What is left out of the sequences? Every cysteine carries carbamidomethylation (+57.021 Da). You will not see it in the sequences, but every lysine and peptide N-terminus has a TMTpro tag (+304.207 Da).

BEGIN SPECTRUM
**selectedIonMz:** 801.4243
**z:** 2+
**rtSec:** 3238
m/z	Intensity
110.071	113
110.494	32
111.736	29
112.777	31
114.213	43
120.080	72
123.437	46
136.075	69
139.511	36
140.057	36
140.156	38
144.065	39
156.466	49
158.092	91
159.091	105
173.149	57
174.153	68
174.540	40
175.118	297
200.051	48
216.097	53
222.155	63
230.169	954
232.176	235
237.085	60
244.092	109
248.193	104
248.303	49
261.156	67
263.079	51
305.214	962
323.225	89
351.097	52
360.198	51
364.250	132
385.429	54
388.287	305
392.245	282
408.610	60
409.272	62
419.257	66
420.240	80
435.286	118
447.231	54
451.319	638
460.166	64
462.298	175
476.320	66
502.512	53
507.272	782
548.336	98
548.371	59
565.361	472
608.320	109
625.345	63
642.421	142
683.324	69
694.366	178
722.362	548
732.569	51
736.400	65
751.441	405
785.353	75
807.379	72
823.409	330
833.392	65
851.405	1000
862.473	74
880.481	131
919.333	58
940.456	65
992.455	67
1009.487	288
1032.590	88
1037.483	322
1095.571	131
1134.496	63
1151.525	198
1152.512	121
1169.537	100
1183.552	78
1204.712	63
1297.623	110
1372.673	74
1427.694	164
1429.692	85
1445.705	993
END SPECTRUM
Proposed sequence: SDTNEWNK
Assignment confidence: near certain
PTMs: only the fixed ones; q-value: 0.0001; Protein: Ankycorbin (Rai14, Q9EP71); Taxon: Mus musculus; Order not fixed by the main ion series: none
Ion assignments: 159.09: imm W | 305.21: tag ion | 364.25: a1 | 392.25: b1 | 451.32: y1 | 460.17: internal DTNE | 507.27: b2 | 548.34: y2-NH3 | 565.36: y2 | 608.32: b3 | 694.37: a4 | 722.36: b4 | 751.44: y3 | 823.41: a5 | 833.39: b5-H2O | 851.41: b5 | 862.47: y4-H2O | 880.48: y4 | 1009.49: a6 | 1037.48: b6 | 1095.57: y6 | 1134.50: b7-NH3 | 1151.53: b7

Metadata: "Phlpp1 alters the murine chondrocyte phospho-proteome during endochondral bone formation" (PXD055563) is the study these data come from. Sampled organism(s): Mus musculus. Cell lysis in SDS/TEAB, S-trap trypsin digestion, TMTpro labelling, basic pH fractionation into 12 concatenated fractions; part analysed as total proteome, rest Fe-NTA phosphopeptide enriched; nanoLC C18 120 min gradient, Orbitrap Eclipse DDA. The sample: material: chondrocytes; extract: total protein (unenriched); fraction: 10. Enzyme used for proteolysis: trypsin.